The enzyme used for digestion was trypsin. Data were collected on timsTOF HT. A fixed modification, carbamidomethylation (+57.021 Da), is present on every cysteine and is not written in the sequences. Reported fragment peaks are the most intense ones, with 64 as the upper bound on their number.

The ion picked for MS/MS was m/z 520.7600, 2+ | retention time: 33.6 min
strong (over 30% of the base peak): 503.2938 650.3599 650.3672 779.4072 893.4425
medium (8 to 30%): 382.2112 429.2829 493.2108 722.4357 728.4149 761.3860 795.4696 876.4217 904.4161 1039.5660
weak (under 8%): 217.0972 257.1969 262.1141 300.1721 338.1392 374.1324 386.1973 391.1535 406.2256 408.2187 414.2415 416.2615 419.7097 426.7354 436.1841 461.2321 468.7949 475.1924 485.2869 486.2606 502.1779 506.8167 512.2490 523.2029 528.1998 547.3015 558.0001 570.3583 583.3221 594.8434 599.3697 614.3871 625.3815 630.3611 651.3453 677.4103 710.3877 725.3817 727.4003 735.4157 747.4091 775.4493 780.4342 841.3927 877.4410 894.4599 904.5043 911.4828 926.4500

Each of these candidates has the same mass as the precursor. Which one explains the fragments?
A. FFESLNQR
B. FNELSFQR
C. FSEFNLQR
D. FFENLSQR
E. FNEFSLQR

FNEFSLQR, choice E.

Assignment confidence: confident
Fragment ions: 262.1141 b2 | 374.1324 b3-NH3 | 391.1535 b3 | 416.2615 y3 | 485.2869 y4-H2O | 486.2606 y4-NH3 | 503.2938 y4 | 512.2490 parent-NH3++ | 650.3599 y5 | 761.3860 y6-H2O | 779.4072 y6 | 876.4217 y7-NH3 | 893.4425 y7